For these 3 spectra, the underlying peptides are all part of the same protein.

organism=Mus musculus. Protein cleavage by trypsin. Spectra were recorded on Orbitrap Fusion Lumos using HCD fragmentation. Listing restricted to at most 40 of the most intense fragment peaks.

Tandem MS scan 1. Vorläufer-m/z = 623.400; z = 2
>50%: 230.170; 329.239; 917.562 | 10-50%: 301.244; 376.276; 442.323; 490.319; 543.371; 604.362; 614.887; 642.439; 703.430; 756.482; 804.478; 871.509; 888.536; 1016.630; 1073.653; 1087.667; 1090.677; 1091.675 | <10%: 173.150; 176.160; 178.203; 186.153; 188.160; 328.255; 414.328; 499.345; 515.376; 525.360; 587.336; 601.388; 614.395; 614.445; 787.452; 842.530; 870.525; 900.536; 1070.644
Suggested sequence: (tmt)-VLTVNNK(tmt)
How sure: near certain
Ions assigned: 376.276 -> y1, 490.319 -> y2, 604.362 -> y3, 703.430 -> y4, 804.478 -> y5, 917.562 -> y6, 329.239 -> b1, 442.323 -> b2, 543.371 -> b3, 642.439 -> b4, 756.482 -> b5, 870.525 -> b6, 587.336 -> y3-NH3, 787.452 -> y5-NH3, 900.536 -> y6-NH3, 525.360 -> b3-H2O, 301.244 -> a1, 414.328 -> a2, 515.376 -> a3, 614.445 -> a4, 842.530 -> a6, 614.395 -> precursor-H2O(2+), 614.887 -> precursor-NH3(2+), 230.170 -> cleaved tag

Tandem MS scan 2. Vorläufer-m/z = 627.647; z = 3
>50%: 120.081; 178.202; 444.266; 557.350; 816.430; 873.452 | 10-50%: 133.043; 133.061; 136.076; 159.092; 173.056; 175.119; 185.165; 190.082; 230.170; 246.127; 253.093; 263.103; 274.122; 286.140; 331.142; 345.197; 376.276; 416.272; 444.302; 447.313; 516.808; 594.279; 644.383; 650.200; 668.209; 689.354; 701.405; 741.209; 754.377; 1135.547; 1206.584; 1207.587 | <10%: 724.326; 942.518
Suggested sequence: (tmt)-DVLSGDGFDAVIC(cam)LGN
How sure: near certain
Ions assigned: 133.061 -> y1, 190.082 -> y2, 345.197 -> b1, 444.266 -> b2, 557.350 -> b3, 644.383 -> b4, 701.405 -> b5, 816.430 -> b6, 873.452 -> b7, 1135.547 -> b9, 1206.584 -> b10, 173.056 -> y2-NH3, 286.140 -> y3-NH3, 416.272 -> a2, 246.127 -> internal IC(cam)-CO, 263.103 -> internal FD, 274.122 -> internal IC(cam), 331.142 -> internal C(cam)LG, 120.081 -> F immonium, 133.043 -> C(cam) immonium, 230.170 -> cleaved tag, 1207.587 -> b10 iso1

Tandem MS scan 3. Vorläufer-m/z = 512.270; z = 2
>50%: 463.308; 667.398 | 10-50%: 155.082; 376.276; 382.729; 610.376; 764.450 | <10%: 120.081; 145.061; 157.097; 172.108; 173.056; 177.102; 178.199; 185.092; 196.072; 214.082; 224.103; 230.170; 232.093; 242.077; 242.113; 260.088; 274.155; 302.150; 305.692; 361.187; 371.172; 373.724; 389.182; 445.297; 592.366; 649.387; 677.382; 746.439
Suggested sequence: DGSPGFSK(tmt)
How sure: near certain
Ions assigned: 376.276 -> y1, 463.308 -> y2, 610.376 -> y3, 667.398 -> y4, 764.450 -> y5, 382.729 -> y5(2+), 173.056 -> b2, 260.088 -> b3, 445.297 -> y2-H2O, 592.366 -> y3-H2O, 649.387 -> y4-H2O, 746.439 -> y5-H2O, 373.724 -> y5-H2O(2+), 242.077 -> b3-H2O, 145.061 -> a2, 232.093 -> a3, 155.082 -> internal PG, 157.097 -> internal SP-CO, 185.092 -> internal SP, 224.103 -> internal GSP-H2O, 242.113 -> internal GSP, 302.150 -> internal PGF, 389.182 -> internal SPGF, 120.081 -> F immonium, 230.170 -> cleaved tag

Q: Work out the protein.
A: Glycine N-methyltransferase (Gnmt, Q9QXF8).

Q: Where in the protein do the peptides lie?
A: DVLSGDGFDAVICLGN (124-139), VLTVNNK (207-213), DGSPGFSK (231-238).

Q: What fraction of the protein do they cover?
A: 11% of the protein: 31 of 293 residues.